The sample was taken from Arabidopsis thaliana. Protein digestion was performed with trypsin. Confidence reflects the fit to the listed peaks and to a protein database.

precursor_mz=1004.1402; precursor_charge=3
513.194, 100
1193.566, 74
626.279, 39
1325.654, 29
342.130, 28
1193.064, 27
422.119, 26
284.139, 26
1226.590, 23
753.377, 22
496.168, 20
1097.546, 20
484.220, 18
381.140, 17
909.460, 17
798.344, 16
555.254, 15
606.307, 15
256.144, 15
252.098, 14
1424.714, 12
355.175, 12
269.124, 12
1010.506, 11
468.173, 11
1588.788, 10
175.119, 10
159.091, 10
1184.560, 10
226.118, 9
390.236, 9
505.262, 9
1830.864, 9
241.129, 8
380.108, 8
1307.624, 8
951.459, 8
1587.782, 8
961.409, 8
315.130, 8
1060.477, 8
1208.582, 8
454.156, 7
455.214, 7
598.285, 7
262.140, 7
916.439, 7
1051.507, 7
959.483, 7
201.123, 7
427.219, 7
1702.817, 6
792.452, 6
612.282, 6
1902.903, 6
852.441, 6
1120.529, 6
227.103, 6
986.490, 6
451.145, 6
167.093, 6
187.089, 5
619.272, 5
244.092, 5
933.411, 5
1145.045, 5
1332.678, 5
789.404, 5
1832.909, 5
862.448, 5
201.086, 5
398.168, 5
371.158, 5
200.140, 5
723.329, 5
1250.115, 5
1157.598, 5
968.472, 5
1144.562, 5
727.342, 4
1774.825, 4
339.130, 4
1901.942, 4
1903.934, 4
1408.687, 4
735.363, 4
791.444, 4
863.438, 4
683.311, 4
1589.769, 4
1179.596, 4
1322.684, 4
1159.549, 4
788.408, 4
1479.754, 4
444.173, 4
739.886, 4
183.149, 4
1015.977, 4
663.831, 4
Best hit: (+57.02)-NPEDIPWAEAGADYVVESTGVFTDKDK (prob. 0.70)
Measured neutral mass: 3009.399 Da
Explained peaks:
262.140,y2
390.236,y3
505.262,y4
606.307,y5
753.377,y6
852.441,y7
909.460,y8
1010.506,y9
1097.546,y10
1226.590,y11
1325.654,y12
1424.714,y13
1587.782,y14
1702.817,y15
1830.864,y17
1901.942,y18
951.459,y18²⁺
1015.977,y19²⁺
1051.507,y20²⁺
1193.064,y22²⁺
269.124,b2
398.168,b3
513.194,b4
626.279,b5
723.329,b6
735.363,y6-H2O
1208.582,y11-H2O
1307.624,y12-H2O
1184.560,y22-NH3²⁺
252.098,b2-NH3
381.140,b3-NH3
496.168,b4-NH3
241.129,a2
598.285,a5
201.086,int AE
227.103,int PE
244.092,int GAD
256.144,int PW-CO
284.139,int PW
315.130,int AGAD
342.130,int PED
355.175,int PWA
455.214,int PEDI
484.220,int PWAE
555.254,int PWAEA
159.091,imm. W
1193.566,y22²⁺ iso1
1588.788,y14 iso1